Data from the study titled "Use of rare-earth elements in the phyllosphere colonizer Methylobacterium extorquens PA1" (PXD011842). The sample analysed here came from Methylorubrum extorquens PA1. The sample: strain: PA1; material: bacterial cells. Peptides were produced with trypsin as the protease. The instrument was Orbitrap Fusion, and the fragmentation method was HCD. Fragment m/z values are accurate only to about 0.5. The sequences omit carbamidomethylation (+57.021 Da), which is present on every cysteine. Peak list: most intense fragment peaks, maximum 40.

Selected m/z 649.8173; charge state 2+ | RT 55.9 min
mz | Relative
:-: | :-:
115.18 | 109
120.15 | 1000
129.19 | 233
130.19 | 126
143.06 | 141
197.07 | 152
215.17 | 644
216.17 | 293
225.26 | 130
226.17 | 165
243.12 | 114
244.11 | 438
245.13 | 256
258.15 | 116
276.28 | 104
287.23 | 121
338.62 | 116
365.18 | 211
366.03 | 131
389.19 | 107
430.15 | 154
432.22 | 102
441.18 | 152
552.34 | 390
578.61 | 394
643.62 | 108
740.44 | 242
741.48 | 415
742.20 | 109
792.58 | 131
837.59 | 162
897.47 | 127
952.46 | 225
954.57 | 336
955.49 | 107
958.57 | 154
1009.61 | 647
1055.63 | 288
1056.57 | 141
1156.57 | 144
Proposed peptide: AAFGDDAVYLEK
Confidence: very strong
Modified residues: none; Calculated monoisotopic mass: 1297.6190 Da; Explained intensity: 41%; Cleavages seen: 7 of 11; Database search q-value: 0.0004; Source protein: Biotin carboxylase (accC, A0A1S1P342); Location: 190-201; Neutral mass: 1297.620 Da
Peak identities:
a2 115.18
immonium F 120.15
y1-18 129.19
b2 143.06
y2-18 258.15
y2 276.28
y3 389.19
y4 552.34
y10^2 578.61
y7 837.59
y8 952.46
y9 1009.61
y10 1156.57